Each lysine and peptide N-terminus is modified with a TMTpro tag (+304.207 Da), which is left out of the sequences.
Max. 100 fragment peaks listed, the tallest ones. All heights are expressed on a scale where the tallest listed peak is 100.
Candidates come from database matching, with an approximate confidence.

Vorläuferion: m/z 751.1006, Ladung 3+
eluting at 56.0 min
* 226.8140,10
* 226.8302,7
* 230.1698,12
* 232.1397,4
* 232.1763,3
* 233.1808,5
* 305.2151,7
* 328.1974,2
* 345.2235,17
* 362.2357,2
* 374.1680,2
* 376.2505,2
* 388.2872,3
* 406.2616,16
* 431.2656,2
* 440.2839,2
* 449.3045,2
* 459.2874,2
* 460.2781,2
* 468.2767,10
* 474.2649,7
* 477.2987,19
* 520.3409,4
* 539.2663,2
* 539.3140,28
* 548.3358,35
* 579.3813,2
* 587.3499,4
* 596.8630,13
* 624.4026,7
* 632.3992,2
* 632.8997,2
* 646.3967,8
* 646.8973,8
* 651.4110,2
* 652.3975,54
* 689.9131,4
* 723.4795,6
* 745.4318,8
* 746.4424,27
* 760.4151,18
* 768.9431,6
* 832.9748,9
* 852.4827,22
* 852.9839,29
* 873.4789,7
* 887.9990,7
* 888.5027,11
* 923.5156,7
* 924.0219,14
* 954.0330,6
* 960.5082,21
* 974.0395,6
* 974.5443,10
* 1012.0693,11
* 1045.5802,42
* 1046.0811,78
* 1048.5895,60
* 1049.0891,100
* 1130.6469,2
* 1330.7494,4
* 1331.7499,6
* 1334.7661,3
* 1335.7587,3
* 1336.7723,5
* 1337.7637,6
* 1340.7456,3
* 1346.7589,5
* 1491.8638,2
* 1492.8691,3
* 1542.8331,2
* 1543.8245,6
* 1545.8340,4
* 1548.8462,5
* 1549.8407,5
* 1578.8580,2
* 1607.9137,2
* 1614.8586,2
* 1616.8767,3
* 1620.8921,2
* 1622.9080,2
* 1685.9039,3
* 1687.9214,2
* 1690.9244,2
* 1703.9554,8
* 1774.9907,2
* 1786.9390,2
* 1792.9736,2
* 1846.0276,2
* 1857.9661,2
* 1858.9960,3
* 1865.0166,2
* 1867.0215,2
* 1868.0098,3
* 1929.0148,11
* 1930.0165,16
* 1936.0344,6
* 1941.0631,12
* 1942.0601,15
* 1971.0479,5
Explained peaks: 232.1397 (y2); 305.2151 (tag ion); 328.1974 (y3-NH3); 345.2235 (y3); 374.1680 (internal-SSAQ); 406.2616 (b1); 449.3045 (a2); 459.2874 (b2-H2O); 474.2649 (y4); 477.2987 (b2); 520.3409 (a3); 548.3358 (b3); 587.3499 (y5); 596.8630 (b6++); 646.3967 (b7++); 646.8973 (b7++ 13C); 689.9131 (b8++); 745.4318 (parent-NH3+++); 746.4424 (y11++); 760.4151 (b5); 768.9431 (b10++); 832.9748 (b11++); 852.4827 (y13++); 852.9839 (y13++ 13C); 873.4789 (y8); 887.9990 (y14++); 888.5027 (y14++ 13C); 923.5156 (y15++); 924.0219 (y15++ 13C); 954.0330 (b13++); 960.5082 (y9); 1491.8638 (y11); 1492.8691 (y11 13C); 1703.9554 (y13); 1774.9907 (y14); 1846.0276 (y15)
Peptide: TAAPDKVSSAQIELGR
Conf.: 99%
Molecular formula: C85[13C]14H169N23[15N]4O31
Calculated monoisotopic mass: 2250.2829 Da
Precursor error: -1.3 ppm
Explained intensity: 37%
Source protein: CcpA protein (ccpA, Q6MPF1)
Taxon: Bdellovibrio bacteriovorus

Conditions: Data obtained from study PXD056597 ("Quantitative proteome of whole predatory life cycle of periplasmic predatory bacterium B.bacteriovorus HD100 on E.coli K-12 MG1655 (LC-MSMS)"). Sample: Bdellovibrio bacteriovorus HD100. Experimental condition: strain: HD100 and K-12 MG1655; material: cell pellet; genotype: wild type; medium: Ca/HEPES buffer. Digestion of the proteins employed trypsin. Instrument = Orbitrap Fusion Lumos.